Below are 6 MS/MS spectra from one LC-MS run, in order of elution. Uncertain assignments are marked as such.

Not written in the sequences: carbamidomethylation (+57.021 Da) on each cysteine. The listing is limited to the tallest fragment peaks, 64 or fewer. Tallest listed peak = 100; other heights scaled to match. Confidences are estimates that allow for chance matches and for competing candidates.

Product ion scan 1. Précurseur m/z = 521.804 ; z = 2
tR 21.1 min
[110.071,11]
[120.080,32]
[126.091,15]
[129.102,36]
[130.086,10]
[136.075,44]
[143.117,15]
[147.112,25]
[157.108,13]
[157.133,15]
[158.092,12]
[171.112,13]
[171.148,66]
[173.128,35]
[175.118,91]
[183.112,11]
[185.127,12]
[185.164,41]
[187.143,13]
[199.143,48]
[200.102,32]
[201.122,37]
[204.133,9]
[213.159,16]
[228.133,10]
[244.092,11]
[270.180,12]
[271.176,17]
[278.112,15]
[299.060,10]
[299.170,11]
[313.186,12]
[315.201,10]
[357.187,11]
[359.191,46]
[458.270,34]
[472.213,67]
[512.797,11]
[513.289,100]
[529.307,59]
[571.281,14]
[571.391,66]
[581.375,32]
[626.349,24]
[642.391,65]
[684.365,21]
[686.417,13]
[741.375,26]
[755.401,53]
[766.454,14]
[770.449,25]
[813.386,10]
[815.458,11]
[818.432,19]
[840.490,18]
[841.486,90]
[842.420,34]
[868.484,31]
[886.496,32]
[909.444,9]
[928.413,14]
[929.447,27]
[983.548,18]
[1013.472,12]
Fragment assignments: 175.118 is y1 +R; 571.391 is y5; 686.417 is y6 +D; 815.458 is y7 +E; 886.496 is y8 +A; 357.187 is b3 +RAE; 472.213 is b4 +D; 571.281 is b5 +V; 684.365 is b6 +L; 755.401 is b7 +A; 868.484 is b8 +I; 157.108 is y1-H2O; 158.092 is y1-NH3; 271.176 is y2-NH3; 840.490 is a8; 512.797 is p-H2O++; 513.289 is p-NH3++
Call: RAEDVLAIR
Certainty: very high
Theoretical neutral mass: 1041.5931 Da
Share of listed intensity explained: 33%
Backbone bonds with an ion: 8 of 8
Observed mass: 1041.593 Da

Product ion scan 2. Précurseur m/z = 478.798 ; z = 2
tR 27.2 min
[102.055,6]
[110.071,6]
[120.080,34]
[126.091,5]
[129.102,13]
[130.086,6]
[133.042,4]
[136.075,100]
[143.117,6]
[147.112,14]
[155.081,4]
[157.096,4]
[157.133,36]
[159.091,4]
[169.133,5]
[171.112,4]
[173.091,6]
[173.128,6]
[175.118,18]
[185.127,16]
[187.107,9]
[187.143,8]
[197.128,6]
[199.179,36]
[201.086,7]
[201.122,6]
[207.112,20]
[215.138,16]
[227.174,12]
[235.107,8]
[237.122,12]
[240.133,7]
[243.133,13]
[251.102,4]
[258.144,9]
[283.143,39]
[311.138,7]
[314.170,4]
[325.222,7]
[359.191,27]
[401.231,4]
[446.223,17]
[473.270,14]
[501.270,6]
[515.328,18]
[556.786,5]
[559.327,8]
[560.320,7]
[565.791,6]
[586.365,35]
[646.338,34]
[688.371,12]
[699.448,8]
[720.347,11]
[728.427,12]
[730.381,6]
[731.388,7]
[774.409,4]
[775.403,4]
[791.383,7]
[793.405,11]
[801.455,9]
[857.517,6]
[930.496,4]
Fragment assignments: 175.118 is y1 +R; 515.328 is y5; 586.365 is y6 +A; 699.448 is y7 +I; 857.517 is y9 +GT; 157.096 is b2 +VG; 258.144 is b3 +T; 240.133 is b3-H2O; 129.102 is a2
Call: VGTIAGAIVR
Certainty: high
Theoretical neutral mass: 955.5815 Da
Share of listed intensity explained: 15%
Backbone bonds with an ion: 6 of 9
Observed mass: 955.581 Da

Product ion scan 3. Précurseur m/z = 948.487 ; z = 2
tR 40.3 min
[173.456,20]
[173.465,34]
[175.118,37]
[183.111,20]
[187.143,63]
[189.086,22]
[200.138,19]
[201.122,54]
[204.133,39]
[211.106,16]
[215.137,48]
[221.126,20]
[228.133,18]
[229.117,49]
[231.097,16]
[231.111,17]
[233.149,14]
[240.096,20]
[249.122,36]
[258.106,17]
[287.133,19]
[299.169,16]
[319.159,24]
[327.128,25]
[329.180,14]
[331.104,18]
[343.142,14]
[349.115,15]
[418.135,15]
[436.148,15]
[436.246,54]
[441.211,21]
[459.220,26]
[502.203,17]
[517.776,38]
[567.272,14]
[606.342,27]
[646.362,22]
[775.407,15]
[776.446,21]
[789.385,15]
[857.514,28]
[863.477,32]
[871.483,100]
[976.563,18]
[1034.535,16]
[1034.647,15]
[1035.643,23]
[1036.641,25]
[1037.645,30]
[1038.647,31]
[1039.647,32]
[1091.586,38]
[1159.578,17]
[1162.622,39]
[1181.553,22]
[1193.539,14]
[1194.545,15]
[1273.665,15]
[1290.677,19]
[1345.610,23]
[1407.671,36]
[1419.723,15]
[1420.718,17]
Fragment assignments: 606.342 is y5; 776.446 is y7 +GI; 863.477 is y8 +S; 976.563 is y9 +L; 1091.586 is y10 +D; 1162.622 is y11 +A; 1290.677 is y12 +Q; 1419.723 is y13 +E; 229.117 is b2 +EV; 1273.665 is y12-NH3; 211.106 is b2-H2O; 459.220 is b4-H2O; 201.122 is a2; 1420.718 is y13 M+1
Call: EVFTEQADLSGITETKK
Certainty: very high
Theoretical neutral mass: 1894.9524 Da
Share of listed intensity explained: 23%
Backbone bonds with an ion: 9 of 16
Observed mass: 1894.959 Da

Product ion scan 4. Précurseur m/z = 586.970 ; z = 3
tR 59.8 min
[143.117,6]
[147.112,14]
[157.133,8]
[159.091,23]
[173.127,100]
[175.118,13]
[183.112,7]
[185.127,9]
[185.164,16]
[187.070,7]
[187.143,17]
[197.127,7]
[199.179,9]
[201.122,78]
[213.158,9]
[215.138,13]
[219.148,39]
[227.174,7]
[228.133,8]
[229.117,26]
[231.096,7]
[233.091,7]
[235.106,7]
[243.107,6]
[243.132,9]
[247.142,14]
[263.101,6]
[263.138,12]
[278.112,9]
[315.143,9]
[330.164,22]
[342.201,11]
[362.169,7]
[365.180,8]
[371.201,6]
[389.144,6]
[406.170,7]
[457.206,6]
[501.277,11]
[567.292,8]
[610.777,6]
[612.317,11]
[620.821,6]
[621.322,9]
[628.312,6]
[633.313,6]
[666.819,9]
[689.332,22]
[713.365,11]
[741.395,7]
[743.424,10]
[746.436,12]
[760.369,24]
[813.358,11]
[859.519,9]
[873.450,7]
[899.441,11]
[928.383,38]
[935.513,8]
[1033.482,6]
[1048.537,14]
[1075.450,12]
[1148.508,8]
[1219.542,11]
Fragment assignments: 175.118 is y1 +R; 612.317 is y5; 713.365 is y6 +T; 899.441 is y7 +W; 620.821 is y10++ +IDI; 741.395 is y12++ +QI; 278.112 is b2 +YN; 406.170 is b3 +Q; 389.144 is b3-NH3; 159.091 is imm W; 621.322 is y10++ M+1
Call: YNQIIDIWTHVNSR
Certainty: high
Theoretical neutral mass: 1757.8849 Da
Share of listed intensity explained: 13%
Backbone bonds with an ion: 7 of 13
Observed mass: 1757.888 Da

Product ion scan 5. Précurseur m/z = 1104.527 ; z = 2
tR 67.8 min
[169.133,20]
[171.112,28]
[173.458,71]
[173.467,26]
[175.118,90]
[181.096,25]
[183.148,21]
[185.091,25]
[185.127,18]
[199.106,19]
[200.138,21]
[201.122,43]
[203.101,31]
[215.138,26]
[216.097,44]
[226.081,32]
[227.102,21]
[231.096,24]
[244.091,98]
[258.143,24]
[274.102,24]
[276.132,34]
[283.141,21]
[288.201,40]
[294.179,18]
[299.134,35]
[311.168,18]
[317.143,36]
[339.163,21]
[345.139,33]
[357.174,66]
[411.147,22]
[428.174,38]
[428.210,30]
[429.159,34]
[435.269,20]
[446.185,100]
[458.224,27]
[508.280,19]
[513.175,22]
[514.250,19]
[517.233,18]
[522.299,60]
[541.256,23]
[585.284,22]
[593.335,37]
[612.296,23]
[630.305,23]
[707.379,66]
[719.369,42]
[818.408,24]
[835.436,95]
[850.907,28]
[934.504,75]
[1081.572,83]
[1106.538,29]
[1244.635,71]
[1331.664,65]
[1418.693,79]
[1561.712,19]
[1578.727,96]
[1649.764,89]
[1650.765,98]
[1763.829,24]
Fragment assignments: 175.118 is y1 +R; 288.201 is y2 +L; 435.269 is y3 +F; 522.299 is y4 +S; 593.335 is y5 +A; 707.379 is y6 +N; 835.436 is y7 +Q; 934.504 is y8 +V; 1081.572 is y9 +F; 1244.635 is y10 +Y; 1331.664 is y11 +S; 1418.693 is y12 +S; 1578.727 is y13 +C; 1649.764 is y14 +A; 203.101 is b2 +TT; 317.143 is b3 +N; 446.185 is b4 +E; 630.305 is b6 +LA; 818.408 is y7-NH3; 1561.712 is y13-NH3; 185.091 is b2-H2O; 299.134 is b3-H2O; 428.174 is b4-H2O; 429.159 is b4-NH3; 541.256 is b5-H2O; 612.296 is b6-H2O; 185.127 is internal LA; 216.097 is internal TN; 226.081 is internal NE-H2O; 244.091 is internal NE; 339.163 is internal NEL-H2O; 345.139 is internal TNE; 357.174 is internal NEL; 428.210 is internal NELA; 458.224 is internal TNEL; 1650.765 is y14 M+1
Call: TTNELACSSYFVQNASFLR
Certainty: very high
Theoretical neutral mass: 2207.0317 Da
Share of listed intensity explained: 72%
Backbone bonds with an ion: 17 of 18
Observed mass: 2207.039 Da

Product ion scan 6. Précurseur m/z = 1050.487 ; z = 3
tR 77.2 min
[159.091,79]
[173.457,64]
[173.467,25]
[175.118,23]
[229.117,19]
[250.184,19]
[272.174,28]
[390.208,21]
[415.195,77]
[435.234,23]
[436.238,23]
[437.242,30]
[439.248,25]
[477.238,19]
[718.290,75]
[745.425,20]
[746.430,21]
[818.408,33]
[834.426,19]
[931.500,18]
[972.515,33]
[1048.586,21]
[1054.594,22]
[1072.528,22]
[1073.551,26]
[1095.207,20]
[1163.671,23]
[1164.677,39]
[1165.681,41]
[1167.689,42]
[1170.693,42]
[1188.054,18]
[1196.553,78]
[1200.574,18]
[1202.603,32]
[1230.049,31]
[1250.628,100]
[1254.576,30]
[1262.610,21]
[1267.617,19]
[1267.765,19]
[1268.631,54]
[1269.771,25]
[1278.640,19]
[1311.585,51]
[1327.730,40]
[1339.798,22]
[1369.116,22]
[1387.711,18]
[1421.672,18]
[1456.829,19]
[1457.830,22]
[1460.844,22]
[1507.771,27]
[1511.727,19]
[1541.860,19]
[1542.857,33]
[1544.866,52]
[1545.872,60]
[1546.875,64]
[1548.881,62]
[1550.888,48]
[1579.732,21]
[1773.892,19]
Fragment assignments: 1072.528 is y8; 1196.553 is y20++; 1311.585 is y22++ +DD; 229.117 is b2 +LD; 415.195 is b3 +W; 1188.054 is y20-NH3++; 159.091 is imm W
Call: LDWLDDPCSLNIESANYAEHWCSLLK
Certainty: low
Observed mass: 3148.439 Da

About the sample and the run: The sample: organism: mouse gut microbiome with Escherichia coli spike-in; material: feces peptides spiked with E. coli peptides; treatment: 13C-labeled E. coli peptide spike-in; dose: 50 atom% 13C. Proteins were digested with trypsin. Spectra were recorded on Orbitrap Fusion using HCD fragmentation.